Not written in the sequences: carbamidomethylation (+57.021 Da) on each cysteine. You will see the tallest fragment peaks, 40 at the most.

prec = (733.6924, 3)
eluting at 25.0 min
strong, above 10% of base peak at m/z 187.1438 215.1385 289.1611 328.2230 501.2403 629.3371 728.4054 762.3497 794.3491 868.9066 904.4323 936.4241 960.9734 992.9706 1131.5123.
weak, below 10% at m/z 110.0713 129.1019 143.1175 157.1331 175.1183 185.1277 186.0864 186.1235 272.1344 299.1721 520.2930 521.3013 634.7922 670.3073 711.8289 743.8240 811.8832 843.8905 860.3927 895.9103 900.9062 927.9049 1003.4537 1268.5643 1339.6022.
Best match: TLLANVTM(ox)AHQCDVKPDNR (99%)
Mods: oxidation on M8
Molecular formula: C90H151N29O31S2
Cleavages seen: 15 of 18
Neutral mass: 2198.055 Da
Residues the ladder does not order: T1-L2, C12-D13, P16-D17
Explained peaks:
175.1183 → y1
289.1611 → y2
501.2403 → y4
629.3371 → y5
728.4054 → y6
1003.4537 → y8
1131.5123 → y9
1268.5643 → y10
634.7922 → y10^2
1339.6022 → y11
670.3073 → y11^2
743.8240 → y12^2
794.3491 → y13^2
843.8905 → y14^2
900.9062 → y15^2
936.4241 → y16^2
992.9706 → y17^2
215.1385 → b2
328.2230 → b3
272.1344 → y2-NH3
711.8289 → y12-CH4SO^2
762.3497 → y13-CH4SO^2
811.8832 → y14-CH4SO^2
868.9066 → y15-CH4SO^2
927.9049 → y16-NH3^2
960.9734 → y17-CH4SO^2
187.1438 → a2
157.1331 → int(LA-CO)
185.1277 → int(LA)
186.0864 → int(AN)
299.1721 → int(LAN)
110.0713 → Imm-H

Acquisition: Cleaved with trypsin. Instrument and fragmentation method: Q Exactive, HCD.